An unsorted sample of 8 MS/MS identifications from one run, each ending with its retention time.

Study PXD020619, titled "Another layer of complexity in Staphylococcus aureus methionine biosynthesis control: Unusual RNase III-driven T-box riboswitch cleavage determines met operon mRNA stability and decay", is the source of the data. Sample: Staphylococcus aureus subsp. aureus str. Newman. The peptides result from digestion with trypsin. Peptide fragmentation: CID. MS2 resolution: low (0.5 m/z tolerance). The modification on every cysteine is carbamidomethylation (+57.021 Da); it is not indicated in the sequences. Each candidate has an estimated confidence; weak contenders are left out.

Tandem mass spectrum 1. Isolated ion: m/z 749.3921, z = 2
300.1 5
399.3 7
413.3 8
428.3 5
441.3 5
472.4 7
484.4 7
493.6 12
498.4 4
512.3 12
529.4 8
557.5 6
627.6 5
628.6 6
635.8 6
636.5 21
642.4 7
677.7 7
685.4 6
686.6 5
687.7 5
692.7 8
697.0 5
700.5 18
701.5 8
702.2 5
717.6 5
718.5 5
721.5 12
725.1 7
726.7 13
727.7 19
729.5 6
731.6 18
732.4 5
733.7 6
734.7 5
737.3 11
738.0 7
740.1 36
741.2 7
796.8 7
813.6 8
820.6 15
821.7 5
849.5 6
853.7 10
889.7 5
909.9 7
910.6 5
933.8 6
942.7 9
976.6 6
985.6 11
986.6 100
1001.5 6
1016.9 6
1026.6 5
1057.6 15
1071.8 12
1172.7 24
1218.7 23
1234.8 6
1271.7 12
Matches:
1) ILVDAPCSGLGVMR(+10.01) - 99%
Labelled peaks:
300.1 5 n/a
399.3 7 n/a
413.3 8 n/a
428.3 5 n/a
441.3 5 b4
472.4 7 y4
484.4 7 a5
493.6 12 n/a
498.4 4 n/a
512.3 12 b5
529.4 8 y10 2+
557.5 6 n/a
627.6 5 n/a
628.6 6 n/a
635.8 6 n/a
636.5 21 y12 2+
642.4 7 y6
677.7 7 n/a
685.4 6 n/a
686.6 5 n/a
687.7 5 n/a
692.7 8 n/a
697.0 5 n/a
700.5 18 n/a
701.5 8 n/a
702.2 5 n/a
717.6 5 n/a
718.5 5 n/a
721.5 12 n/a
725.1 7 n/a
726.7 13 n/a
727.7 19 n/a
729.5 6 y7
731.6 18 n/a
732.4 5 n/a
733.7 6 n/a
734.7 5 n/a
737.3 11 n/a
738.0 7 n/a
740.1 36 precursor-H2O 2+
741.2 7 n/a
796.8 7 n/a
813.6 8 n/a
820.6 15 n/a
821.7 5 n/a
849.5 6 n/a
853.7 10 n/a
889.7 5 n/a
909.9 7 n/a
910.6 5 n/a
933.8 6 n/a
942.7 9 n/a
976.6 6 n/a
985.6 11 n/a
986.6 100 y9
1001.5 6 n/a
1016.9 6 n/a
1026.6 5 b10
1057.6 15 y10
1071.8 12 n/a
1172.7 24 y11
1218.7 23 n/a
1234.8 6 n/a
1271.7 12 y12
Retention time: 90.8 min

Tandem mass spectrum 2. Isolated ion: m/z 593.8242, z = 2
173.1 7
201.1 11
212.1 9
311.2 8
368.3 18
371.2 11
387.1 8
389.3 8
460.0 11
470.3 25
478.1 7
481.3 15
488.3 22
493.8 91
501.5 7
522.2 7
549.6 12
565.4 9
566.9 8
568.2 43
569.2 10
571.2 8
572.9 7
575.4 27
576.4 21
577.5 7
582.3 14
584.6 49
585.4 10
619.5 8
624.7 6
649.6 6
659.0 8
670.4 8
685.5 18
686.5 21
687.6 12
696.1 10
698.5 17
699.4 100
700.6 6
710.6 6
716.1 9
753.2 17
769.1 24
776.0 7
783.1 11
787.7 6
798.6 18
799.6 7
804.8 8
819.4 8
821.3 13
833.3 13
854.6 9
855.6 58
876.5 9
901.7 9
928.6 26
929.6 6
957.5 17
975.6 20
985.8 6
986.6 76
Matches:
1) SIMGVMSLGVGK(+8.01) - 99%
Labelled peaks:
173.1 7 a2
201.1 11 b2
212.1 9 y2
311.2 8 y3
368.3 18 y4
371.2 11 b4-H2O
387.1 8 n/a
389.3 8 b4
460.0 11 n/a
470.3 25 b5-H2O
478.1 7 n/a
481.3 15 y5
488.3 22 b5
493.8 91 y10 2+
501.5 7 n/a
522.2 7 n/a
549.6 12 n/a
565.4 9 n/a
566.9 8 n/a
568.2 43 y6
569.2 10 y6 iso1
571.2 8 n/a
572.9 7 n/a
575.4 27 n/a
576.4 21 n/a
577.5 7 n/a
582.3 14 n/a
584.6 49 precursor-H2O 2+
585.4 10 n/a
619.5 8 b6
624.7 6 n/a
649.6 6 n/a
659.0 8 n/a
670.4 8 n/a
685.5 18 n/a
686.5 21 n/a
687.6 12 n/a
696.1 10 n/a
698.5 17 n/a
699.4 100 y7
700.6 6 y7 iso1
710.6 6 n/a
716.1 9 n/a
753.2 17 n/a
769.1 24 n/a
776.0 7 n/a
783.1 11 n/a
787.7 6 n/a
798.6 18 y8
799.6 7 y8 iso1
804.8 8 n/a
819.4 8 b8
821.3 13 n/a
833.3 13 n/a
854.6 9 n/a
855.6 58 y9
876.5 9 b9
901.7 9 n/a
928.6 26 n/a
929.6 6 n/a
957.5 17 b10-H2O
975.6 20 b10
985.8 6 n/a
986.6 76 y10
Retention time: 96.2 min

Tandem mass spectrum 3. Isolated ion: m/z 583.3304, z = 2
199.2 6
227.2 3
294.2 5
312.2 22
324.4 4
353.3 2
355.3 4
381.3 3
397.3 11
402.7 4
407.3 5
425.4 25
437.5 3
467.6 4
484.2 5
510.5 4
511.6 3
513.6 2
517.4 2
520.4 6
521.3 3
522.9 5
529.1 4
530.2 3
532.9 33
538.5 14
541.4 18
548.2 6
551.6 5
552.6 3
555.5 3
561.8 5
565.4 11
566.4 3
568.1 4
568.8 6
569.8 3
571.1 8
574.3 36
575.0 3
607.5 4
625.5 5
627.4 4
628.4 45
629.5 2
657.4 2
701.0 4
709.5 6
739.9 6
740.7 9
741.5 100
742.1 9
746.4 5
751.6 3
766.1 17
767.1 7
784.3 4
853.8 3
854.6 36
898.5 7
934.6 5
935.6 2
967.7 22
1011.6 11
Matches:
1) TPLIISGEAEK(+8.01) - 99%
Labelled peaks:
199.2 6 b2
227.2 3 n/a
294.2 5 n/a
312.2 22 b3
324.4 4 n/a
353.3 2 n/a
355.3 4 y3
381.3 3 n/a
397.3 11 a4
402.7 4 n/a
407.3 5 b4-H2O
425.4 25 b4
437.5 3 n/a
467.6 4 n/a
484.2 5 n/a
510.5 4 n/a
511.6 3 n/a
513.6 2 n/a
517.4 2 n/a
520.4 6 b5-H2O
521.3 3 b5-H2O iso1
522.9 5 n/a
529.1 4 n/a
530.2 3 n/a
532.9 33 y10 2+
538.5 14 b5
541.4 18 y5
548.2 6 n/a
551.6 5 n/a
552.6 3 n/a
555.5 3 n/a
561.8 5 n/a
565.4 11 n/a
566.4 3 n/a
568.1 4 n/a
568.8 6 n/a
569.8 3 n/a
571.1 8 n/a
574.3 36 precursor-H2O 2+
575.0 3 n/a
607.5 4 b6-H2O
625.5 5 b6
627.4 4 n/a
628.4 45 y6
629.5 2 y6 iso1
657.4 2 n/a
701.0 4 n/a
709.5 6 n/a
739.9 6 n/a
740.7 9 n/a
741.5 100 y7
742.1 9 n/a
746.4 5 n/a
751.6 3 n/a
766.1 17 n/a
767.1 7 n/a
784.3 4 n/a
853.8 3 n/a
854.6 36 y8
898.5 7 n/a
934.6 5 n/a
935.6 2 n/a
967.7 22 y9
1011.6 11 b10
Retention time: 57.0 min

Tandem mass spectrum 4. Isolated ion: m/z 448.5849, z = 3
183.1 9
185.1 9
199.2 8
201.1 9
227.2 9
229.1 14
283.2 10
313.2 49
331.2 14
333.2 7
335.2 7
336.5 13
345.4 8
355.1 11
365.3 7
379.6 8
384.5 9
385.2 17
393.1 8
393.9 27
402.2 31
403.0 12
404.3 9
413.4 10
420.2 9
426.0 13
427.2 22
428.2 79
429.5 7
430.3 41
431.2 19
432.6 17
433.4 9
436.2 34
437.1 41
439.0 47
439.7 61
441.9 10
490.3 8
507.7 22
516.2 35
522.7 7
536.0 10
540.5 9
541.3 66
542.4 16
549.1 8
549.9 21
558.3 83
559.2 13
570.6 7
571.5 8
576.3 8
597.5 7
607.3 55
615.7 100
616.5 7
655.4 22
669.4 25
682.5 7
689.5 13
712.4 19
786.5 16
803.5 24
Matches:
1) LDK(+8.01)PNLNIDQR(+10.01) - 99%
Labelled peaks:
183.1 9 b3 2+
185.1 9 y1
199.2 8 n/a
201.1 9 a2
227.2 9 n/a
229.1 14 b2
283.2 10 n/a
313.2 49 y2
331.2 14 n/a
333.2 7 n/a
335.2 7 n/a
336.5 13 n/a
345.4 8 b6 2+
355.1 11 n/a
365.3 7 b3
379.6 8 n/a
384.5 9 n/a
385.2 17 n/a
393.1 8 n/a
393.9 27 n/a
402.2 31 b7 2+
403.0 12 n/a
404.3 9 n/a
413.4 10 n/a
420.2 9 n/a
426.0 13 n/a
427.2 22 n/a
428.2 79 y3
429.5 7 n/a
430.3 41 n/a
431.2 19 n/a
432.6 17 n/a
433.4 9 n/a
436.2 34 n/a
437.1 41 n/a
439.0 47 n/a
439.7 61 n/a
441.9 10 y7 2+
490.3 8 y8 2+
507.7 22 n/a
516.2 35 b9 2+
522.7 7 n/a
536.0 10 n/a
540.5 9 n/a
541.3 66 y4
542.4 16 y4 iso1
549.1 8 n/a
549.9 21 n/a
558.3 83 y9 2+
559.2 13 n/a
570.6 7 n/a
571.5 8 b10-H2O 2+
576.3 8 b5
597.5 7 n/a
607.3 55 n/a
615.7 100 y10 2+
616.5 7 n/a
655.4 22 y5
669.4 25 n/a
682.5 7 n/a
689.5 13 b6
712.4 19 n/a
786.5 16 n/a
803.5 24 b7
Retention time: 54.4 min

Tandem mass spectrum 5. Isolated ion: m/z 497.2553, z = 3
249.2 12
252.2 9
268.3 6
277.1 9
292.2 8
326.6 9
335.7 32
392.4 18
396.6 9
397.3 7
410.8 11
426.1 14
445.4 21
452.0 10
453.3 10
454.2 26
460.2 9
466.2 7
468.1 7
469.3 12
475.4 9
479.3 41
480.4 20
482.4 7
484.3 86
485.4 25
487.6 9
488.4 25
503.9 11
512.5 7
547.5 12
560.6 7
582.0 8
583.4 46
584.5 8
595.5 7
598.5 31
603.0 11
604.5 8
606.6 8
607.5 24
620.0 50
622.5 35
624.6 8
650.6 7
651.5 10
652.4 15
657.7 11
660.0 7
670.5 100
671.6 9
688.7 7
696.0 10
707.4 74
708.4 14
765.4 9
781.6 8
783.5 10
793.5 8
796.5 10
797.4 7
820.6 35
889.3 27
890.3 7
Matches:
1) YLGDEEISVSELK(+8.01) - 99%
Labelled peaks:
249.2 12 a2
252.2 9 n/a
268.3 6 y2
277.1 9 b2
292.2 8 y5 2+
326.6 9 n/a
335.7 32 y6 2+
392.4 18 y7 2+
396.6 9 n/a
397.3 7 y3
410.8 11 b7 2+
426.1 14 n/a
445.4 21 b8-H2O 2+
452.0 10 n/a
453.3 10 n/a
454.2 26 b8 2+
460.2 9 n/a
466.2 7 n/a
468.1 7 n/a
469.3 12 n/a
475.4 9 n/a
479.3 41 n/a
480.4 20 n/a
482.4 7 n/a
484.3 86 y4
485.4 25 y4 iso1
487.6 9 n/a
488.4 25 n/a
503.9 11 b9 2+
512.5 7 y9-H2O 2+
547.5 12 b10 2+
560.6 7 n/a
582.0 8 n/a
583.4 46 y5
584.5 8 y5 iso1
595.5 7 n/a
598.5 31 y11-H2O 2+
603.0 11 b11-H2O 2+
604.5 8 n/a
606.6 8 n/a
607.5 24 y11 2+
620.0 50 n/a
622.5 35 n/a
624.6 8 n/a
650.6 7 n/a
651.5 10 n/a
652.4 15 y6-H2O
657.7 11 n/a
660.0 7 n/a
670.5 100 y6
671.6 9 y6 iso1
688.7 7 n/a
696.0 10 n/a
707.4 74 b6
708.4 14 b6 iso1
765.4 9 n/a
781.6 8 n/a
783.5 10 y7
793.5 8 n/a
796.5 10 n/a
797.4 7 n/a
820.6 35 b7
889.3 27 n/a
890.3 7 n/a
Retention time: 91.6 min

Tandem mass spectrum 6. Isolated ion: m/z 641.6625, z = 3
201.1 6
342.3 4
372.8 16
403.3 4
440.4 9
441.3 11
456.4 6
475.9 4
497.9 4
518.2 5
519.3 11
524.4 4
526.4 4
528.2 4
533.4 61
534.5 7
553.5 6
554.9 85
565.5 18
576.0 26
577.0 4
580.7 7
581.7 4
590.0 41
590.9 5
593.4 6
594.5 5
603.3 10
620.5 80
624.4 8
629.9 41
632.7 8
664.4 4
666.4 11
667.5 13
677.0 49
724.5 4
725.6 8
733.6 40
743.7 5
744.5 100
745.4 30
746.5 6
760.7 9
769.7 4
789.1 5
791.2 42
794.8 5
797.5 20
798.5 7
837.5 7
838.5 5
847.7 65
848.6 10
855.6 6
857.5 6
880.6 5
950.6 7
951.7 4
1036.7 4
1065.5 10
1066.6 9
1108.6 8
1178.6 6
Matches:
1) QTIDLLMPMSEAHASLR(+10.01) - 99%
Labelled peaks:
201.1 6 n/a
342.3 4 n/a
372.8 16 n/a
403.3 4 n/a
440.4 9 b4-H2O or y8 2+
441.3 11 n/a
456.4 6 y4
475.9 4 n/a
497.9 4 n/a
518.2 5 n/a
519.3 11 n/a
524.4 4 n/a
526.4 4 n/a
528.2 4 n/a
533.4 61 n/a
534.5 7 n/a
553.5 6 n/a
554.9 85 y10 2+
565.5 18 y15 3+ or b10 2+
576.0 26 n/a
577.0 4 n/a
580.7 7 n/a
581.7 4 n/a
590.0 41 n/a
590.9 5 n/a
593.4 6 y5
594.5 5 n/a
603.3 10 n/a
620.5 80 y11 2+
624.4 8 n/a
629.9 41 n/a
632.7 8 n/a
664.4 4 y6
666.4 11 n/a
667.5 13 b6-NH3
677.0 49 y12 2+
724.5 4 n/a
725.6 8 b13-H2O 2+
733.6 40 y13 2+
743.7 5 n/a
744.5 100 n/a
745.4 30 n/a
746.5 6 n/a
760.7 9 n/a
769.7 4 n/a
789.1 5 n/a
791.2 42 y14 2+
794.8 5 n/a
797.5 20 b7-H2O
798.5 7 b7-H2O iso1
837.5 7 n/a
838.5 5 n/a
847.7 65 y15 2+
848.6 10 n/a
855.6 6 n/a
857.5 6 n/a
880.6 5 y8
950.6 7 n/a
951.7 4 n/a
1036.7 4 n/a
1065.5 10 n/a
1066.6 9 n/a
1108.6 8 y10
1178.6 6 n/a
Retention time: 102.3 min

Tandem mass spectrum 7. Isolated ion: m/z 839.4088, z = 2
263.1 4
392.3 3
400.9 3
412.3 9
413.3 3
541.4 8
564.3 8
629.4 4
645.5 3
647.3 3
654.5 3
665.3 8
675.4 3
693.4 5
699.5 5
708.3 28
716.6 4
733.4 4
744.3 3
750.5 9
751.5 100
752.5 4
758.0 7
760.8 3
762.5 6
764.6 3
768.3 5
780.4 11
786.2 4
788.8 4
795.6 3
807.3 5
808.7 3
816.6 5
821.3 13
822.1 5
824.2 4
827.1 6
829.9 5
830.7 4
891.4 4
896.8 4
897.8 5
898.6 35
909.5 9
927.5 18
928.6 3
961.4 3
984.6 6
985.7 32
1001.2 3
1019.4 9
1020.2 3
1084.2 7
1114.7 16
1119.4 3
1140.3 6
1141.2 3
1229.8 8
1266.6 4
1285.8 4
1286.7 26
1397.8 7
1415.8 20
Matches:
1) YVEGDESFPIESGIK(+8.01) - 99%
Labelled peaks:
263.1 4 b2
392.3 3 b3
400.9 3 n/a
412.3 9 y4
413.3 3 y4 iso1
541.4 8 y5
564.3 8 b5
629.4 4 n/a
645.5 3 n/a
647.3 3 n/a
654.5 3 y6
665.3 8 a6
675.4 3 b6-H2O
693.4 5 b6
699.5 5 n/a
708.3 28 y13 2+
716.6 4 n/a
733.4 4 y7-H2O
744.3 3 n/a
750.5 9 n/a
751.5 100 y7
752.5 4 y7 iso1
758.0 7 y14 2+
760.8 3 n/a
762.5 6 b7-H2O
764.6 3 n/a
768.3 5 n/a
780.4 11 b7
786.2 4 n/a
788.8 4 n/a
795.6 3 n/a
807.3 5 n/a
808.7 3 n/a
816.6 5 n/a
821.3 13 n/a
822.1 5 n/a
824.2 4 n/a
827.1 6 n/a
829.9 5 n/a
830.7 4 n/a
891.4 4 n/a
896.8 4 n/a
897.8 5 n/a
898.6 35 y8
909.5 9 b8-H2O
927.5 18 b8
928.6 3 b8 iso1
961.4 3 n/a
984.6 6 n/a
985.7 32 y9
1001.2 3 n/a
1019.4 9 n/a
1020.2 3 n/a
1084.2 7 n/a
1114.7 16 y10
1119.4 3 n/a
1140.3 6 n/a
1141.2 3 n/a
1229.8 8 y11
1266.6 4 b11
1285.8 4 n/a
1286.7 26 y12
1397.8 7 y13-H2O
1415.8 20 y13
Retention time: 88.5 min

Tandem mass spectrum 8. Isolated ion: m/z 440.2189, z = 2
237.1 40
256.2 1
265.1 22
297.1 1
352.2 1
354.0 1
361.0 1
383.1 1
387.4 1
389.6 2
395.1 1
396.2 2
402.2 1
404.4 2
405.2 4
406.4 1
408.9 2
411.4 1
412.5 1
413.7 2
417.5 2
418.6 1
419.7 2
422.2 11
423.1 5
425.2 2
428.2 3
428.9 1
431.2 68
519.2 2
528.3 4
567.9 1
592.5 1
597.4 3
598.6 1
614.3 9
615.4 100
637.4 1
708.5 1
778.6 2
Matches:
1) TYSNSATK(+8.01) - 95%
Labelled peaks:
237.1 40 a2
256.2 1 n/a
265.1 22 b2
297.1 1 n/a
352.2 1 n/a
354.0 1 n/a
361.0 1 n/a
383.1 1 n/a
387.4 1 n/a
389.6 2 y7 2+
395.1 1 n/a
396.2 2 y4-H2O
402.2 1 n/a
404.4 2 n/a
405.2 4 n/a
406.4 1 n/a
408.9 2 n/a
411.4 1 n/a
412.5 1 n/a
413.7 2 n/a
417.5 2 n/a
418.6 1 n/a
419.7 2 n/a
422.2 11 n/a
423.1 5 n/a
425.2 2 n/a
428.2 3 n/a
428.9 1 n/a
431.2 68 precursor-H2O 2+
519.2 2 n/a
528.3 4 y5
567.9 1 n/a
592.5 1 n/a
597.4 3 y6-H2O
598.6 1 y6-H2O iso1
614.3 9 n/a
615.4 100 y6
637.4 1 n/a
708.5 1 n/a
778.6 2 n/a
Retention time: 12.9 min